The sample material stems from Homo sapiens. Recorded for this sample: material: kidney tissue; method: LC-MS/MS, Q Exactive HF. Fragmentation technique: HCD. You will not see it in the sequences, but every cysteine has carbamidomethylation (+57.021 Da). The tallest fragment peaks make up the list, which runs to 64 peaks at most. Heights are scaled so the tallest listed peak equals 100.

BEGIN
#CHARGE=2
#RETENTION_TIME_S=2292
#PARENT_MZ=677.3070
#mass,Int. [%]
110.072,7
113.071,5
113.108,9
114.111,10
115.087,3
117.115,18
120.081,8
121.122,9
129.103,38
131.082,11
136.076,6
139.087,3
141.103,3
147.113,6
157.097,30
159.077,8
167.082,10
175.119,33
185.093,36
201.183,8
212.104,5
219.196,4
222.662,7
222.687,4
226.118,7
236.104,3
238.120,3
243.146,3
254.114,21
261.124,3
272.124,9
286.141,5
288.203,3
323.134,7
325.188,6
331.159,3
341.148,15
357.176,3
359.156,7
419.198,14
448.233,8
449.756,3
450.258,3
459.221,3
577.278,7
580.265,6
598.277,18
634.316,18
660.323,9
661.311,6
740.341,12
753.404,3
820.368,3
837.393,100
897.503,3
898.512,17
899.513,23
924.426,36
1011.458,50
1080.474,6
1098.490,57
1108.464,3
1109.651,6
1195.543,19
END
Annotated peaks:
* 175.119 = y1 +R
* 288.203 = y2 +L
* 448.233 = y3 +C
* 577.278 = y4 +E
* 740.341 = y5 +Y
* 837.393 = y6 +P
* 419.198 = y6++
* 924.426 = y7 +S
* 1011.458 = y8 +S
* 1098.490 = y9 +S
* 1195.543 = y10 +P
* 598.277 = y10++
* 159.077 = b2 +GT
* 820.368 = y6-NH3
* 1080.474 = y9-H2O
* 238.120 = b3-H2O
* 131.082 = a2
* 157.097 = internal-PS-CO
* 167.082 = internal-PS-H2O
* 185.093 = internal-PS
* 254.114 = internal-PSS-H2O
* 261.124 = internal-PY
* 272.124 = internal-PSS
* 286.141 = internal-TPS
* 359.156 = internal-PSSS
* 136.076 = immonium Y
Best hit: GTPSSSPYECLR 0.99
Formula: C56H88N16O21S; Precursor mass error: -2.7 ppm; Taxon: Homo sapiens